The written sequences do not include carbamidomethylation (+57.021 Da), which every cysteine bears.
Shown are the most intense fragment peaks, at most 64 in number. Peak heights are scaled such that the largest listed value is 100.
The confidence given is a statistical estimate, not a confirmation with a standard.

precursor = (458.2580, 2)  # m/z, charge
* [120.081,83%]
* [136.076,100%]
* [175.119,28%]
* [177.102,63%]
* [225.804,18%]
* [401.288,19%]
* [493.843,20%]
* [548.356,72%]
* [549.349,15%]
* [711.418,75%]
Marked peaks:
175.119 → y1
401.288 → y3
548.356 → y4
711.418 → y5
177.102 → a2
120.081 → imm. F
136.076 → imm. Y
Proposed sequence: GFYFLIR (0.99)
Formula: C47H66N10O9; Matched intensity: 89%; Order taken from the database: G1-F2

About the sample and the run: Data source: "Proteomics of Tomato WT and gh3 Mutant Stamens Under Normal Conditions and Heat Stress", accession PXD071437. The sample comes from Solanum lycopersicum. The sample: strain: Micro-Tom; material: stamens from 10 mm floral buds. For digestion, trypsin was used. Acquisition instrument: Q Exactive.